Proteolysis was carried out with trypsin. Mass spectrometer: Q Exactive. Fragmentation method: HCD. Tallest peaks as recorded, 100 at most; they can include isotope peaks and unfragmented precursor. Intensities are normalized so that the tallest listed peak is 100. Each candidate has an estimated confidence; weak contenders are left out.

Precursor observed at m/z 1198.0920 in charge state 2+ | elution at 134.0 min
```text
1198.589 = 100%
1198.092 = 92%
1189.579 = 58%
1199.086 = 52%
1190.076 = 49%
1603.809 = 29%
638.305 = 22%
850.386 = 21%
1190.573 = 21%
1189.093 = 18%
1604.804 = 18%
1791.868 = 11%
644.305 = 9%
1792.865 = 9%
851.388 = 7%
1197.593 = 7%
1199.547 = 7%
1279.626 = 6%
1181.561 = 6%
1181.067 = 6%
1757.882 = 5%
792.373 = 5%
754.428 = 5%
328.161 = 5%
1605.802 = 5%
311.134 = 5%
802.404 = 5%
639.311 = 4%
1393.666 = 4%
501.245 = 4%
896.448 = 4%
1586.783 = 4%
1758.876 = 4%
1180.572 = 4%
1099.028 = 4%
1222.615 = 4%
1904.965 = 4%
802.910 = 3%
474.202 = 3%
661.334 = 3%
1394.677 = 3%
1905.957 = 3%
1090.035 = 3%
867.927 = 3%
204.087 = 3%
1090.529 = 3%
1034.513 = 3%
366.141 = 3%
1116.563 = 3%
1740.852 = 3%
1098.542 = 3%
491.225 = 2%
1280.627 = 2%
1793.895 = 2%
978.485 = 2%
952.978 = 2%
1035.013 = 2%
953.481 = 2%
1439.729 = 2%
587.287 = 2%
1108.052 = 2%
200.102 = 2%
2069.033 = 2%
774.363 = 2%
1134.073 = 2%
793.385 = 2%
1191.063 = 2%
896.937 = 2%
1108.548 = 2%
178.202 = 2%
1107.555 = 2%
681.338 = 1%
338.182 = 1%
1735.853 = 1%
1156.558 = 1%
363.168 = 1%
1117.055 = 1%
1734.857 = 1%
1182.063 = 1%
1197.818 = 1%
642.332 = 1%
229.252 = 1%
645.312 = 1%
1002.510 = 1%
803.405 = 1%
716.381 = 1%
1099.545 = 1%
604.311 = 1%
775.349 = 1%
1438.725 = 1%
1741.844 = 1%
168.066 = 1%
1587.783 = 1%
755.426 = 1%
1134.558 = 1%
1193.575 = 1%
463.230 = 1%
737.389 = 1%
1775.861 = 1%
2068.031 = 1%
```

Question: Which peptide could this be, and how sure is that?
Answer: QAQYLGMPINGPFKPDHYRY
ID confidence: very high, 99%
Also possible: none in contention

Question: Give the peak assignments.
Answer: 200.102 b2, 311.134 b3-NH3, 328.161 b3, 338.182 y2, 363.168 int(AQY), 463.230 a4, 474.202 b4-NH3, 491.225 b4, 501.245 y3, 587.287 b5-NH3, 604.311 b5, 638.305 y4, 639.311 y4 M+1, 644.305 b6-NH3, 645.312 b6-NH3 M+1, 661.334 b6, 774.363 b7-H2O, 775.349 b7-NH3, 792.373 b7, 802.404 y13++, 802.910 y13++ M+1, 803.405 y13++ M+2, 850.386 y6, 851.388 y6 M+1, 867.927 y14++, 896.448 y15++, 952.978 y16++, 953.481 y16++ M+1, 978.485 y7, 1002.510 b9, 1034.513 y17++, 1035.013 y17++ M+1, 1090.035 y18-NH3++, 1090.529 y18-NH3++ M+1, 1098.542 y18++, 1099.028 b19-NH3++, 1107.555 b19++, 1108.052 b19++ M+1, 1108.548 b19++ M+2, 1116.563 b10, 1134.073 y19++, 1156.558 b11-NH3, 1189.093 precursor-H2O++, 1189.579 precursor-NH3++, 1190.076 precursor-NH3++ M+1, 1190.573 precursor-NH3++ M+2, 1198.092 precursor++, 1198.589 precursor++ M+1, 1199.086 precursor++ M+2, 1222.615 y9, 1279.626 y10, 1280.627 y10 M+1, 1393.666 y11, 1394.677 y11 M+1, 1586.783 y13-NH3, 1587.783 y13-NH3 M+1, 1603.809 y13, 1604.804 y13 M+1, 1605.802 y13 M+2, 1734.857 y14, 1735.853 y14 M+1, 1740.852 b16-NH3, 1741.844 b16-NH3 M+1, 1757.882 b16, 1758.876 b16 M+1, 1791.868 y15, 1792.865 y15 M+1, 1904.965 y16, 1905.957 y16 M+1, 2068.031 y17